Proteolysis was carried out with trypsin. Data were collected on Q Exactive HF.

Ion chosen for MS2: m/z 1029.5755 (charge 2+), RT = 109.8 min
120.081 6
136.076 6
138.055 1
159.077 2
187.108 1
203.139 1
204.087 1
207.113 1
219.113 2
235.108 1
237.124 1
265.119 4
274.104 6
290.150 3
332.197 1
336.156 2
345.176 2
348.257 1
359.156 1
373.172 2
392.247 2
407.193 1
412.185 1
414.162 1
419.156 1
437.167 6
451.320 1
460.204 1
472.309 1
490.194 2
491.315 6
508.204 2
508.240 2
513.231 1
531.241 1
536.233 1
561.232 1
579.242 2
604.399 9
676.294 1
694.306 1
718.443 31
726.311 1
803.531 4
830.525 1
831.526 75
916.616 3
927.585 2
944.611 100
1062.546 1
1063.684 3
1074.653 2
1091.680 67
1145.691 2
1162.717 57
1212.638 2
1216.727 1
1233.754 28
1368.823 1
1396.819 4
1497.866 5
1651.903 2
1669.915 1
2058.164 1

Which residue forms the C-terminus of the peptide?
Leucine or isoleucine, written L/I.

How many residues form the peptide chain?
The peptide has 17 residues.

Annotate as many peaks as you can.
- y2 +AL, 203.139
- b1 +(+304.21)-S, 392.247
- b2 +V, 491.315
- b3 +I, 604.399
- b4 +N, 718.443
- b5 +L, 831.526
- b6 +L, 944.611
- b7 +F, 1091.680
- b8 +A, 1162.717
- b9 +A, 1233.754
- b10 +Y, 1396.819
- b11 +T, 1497.866
- b13 +GD, 1669.915
- b6-NH3, 927.585
- b7-NH3, 1074.653
- b8-NH3, 1145.691
- b9-NH3, 1216.727
- b13-H2O, 1651.903
- a5, 803.531
- a6, 916.616
- a7, 1063.684
- a10, 1368.823
- TG internal, 159.077
- VS internal, 187.108
- AY-CO internal, 207.113
- FA internal, 219.113
- AY internal, 235.108
- YT-CO internal, 237.124
- YT internal, 265.119
- TGD internal, 274.104
- FAA internal, 290.150
- LFA internal, 332.197
- AYT internal, 336.156
- GDVS internal, 359.156
- TGDV internal, 373.172
- AAYT internal, 407.193
- YTGD internal, 437.167
- imm(F), 120.081
- imm(Y), 136.076

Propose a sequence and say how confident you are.
(+304.21)-SVINLLFAAYTGDVSAL (0.99)

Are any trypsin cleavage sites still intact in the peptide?
Count: 0.

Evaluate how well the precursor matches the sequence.
Against the calculated m/z of 1029.5758, the error is -0.2 ppm.

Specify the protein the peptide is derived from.
Glutaminase kidney isoform, mitochondrial (Gls, P13264), residues 558 to 574.

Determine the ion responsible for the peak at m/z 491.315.
m/z 491.315: b2, the first 2 residues (SV), charge 1+.